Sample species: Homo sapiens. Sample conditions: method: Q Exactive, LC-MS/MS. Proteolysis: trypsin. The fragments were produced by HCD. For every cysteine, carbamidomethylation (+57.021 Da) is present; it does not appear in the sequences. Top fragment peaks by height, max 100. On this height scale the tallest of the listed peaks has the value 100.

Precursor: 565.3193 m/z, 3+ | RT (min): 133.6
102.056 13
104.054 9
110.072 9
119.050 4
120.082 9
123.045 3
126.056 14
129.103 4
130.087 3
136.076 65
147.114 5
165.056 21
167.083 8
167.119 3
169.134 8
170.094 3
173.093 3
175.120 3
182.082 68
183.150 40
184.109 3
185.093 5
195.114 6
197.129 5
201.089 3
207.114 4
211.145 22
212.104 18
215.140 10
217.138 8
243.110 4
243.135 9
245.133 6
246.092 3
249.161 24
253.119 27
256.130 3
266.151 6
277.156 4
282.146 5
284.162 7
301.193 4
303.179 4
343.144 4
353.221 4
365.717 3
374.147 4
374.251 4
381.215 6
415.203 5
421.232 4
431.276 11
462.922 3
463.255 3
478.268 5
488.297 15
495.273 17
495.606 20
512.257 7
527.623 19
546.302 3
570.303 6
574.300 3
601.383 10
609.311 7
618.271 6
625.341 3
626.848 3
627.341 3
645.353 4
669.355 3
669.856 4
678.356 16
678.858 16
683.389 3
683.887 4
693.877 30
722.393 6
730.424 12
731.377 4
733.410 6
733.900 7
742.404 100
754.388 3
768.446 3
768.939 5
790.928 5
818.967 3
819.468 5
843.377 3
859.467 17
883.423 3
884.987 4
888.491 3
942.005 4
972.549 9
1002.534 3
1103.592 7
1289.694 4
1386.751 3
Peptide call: LPPPSVMIEEINARK
Estimated confidence: 0.99
Modifications: none; Formula: C75H128N20O22S; Theoretical neutral mass: 1692.9233 Da; Precursor mass error: +7.5 ppm; Share of listed intensity explained: 46%; Organism: Homo sapiens
Ion assignments: immonium E = 102.06 | immonium M = 104.05 | y1-H2O = 129.10 | y1-NH3 = 130.09 | y1 = 147.11 | a2 = 183.15 | b2 = 211.15 | int PSV-H2O = 266.15 | int PPS = 282.15 | int PSV = 284.16 | y5++ = 301.19 | y6++ = 365.72 | y3 = 374.25 | int PPSV = 381.22 | int PSVM = 415.20 | y7-H2O++ = 421.23 | y12+++ = 462.92 | y12+++ 13C = 463.26 | y8-NH3++ = 478.27 | y4 = 488.30 | y13+++ = 495.27 | y13+++ 13C = 495.61 | int PPSVM = 512.26 | y14+++ = 527.62 | y5 = 601.38 | int PPPSVM = 609.31 | int PPSVMI = 625.34 | y11++ = 645.35 | y12++ = 693.88 | b7 = 722.39 | y6 = 730.42 | y13++ = 742.40 | y14++ = 790.93 | y7 = 859.47 | y8 = 972.55 | y9 = 1103.59 | y11 = 1289.69 | y12 = 1386.75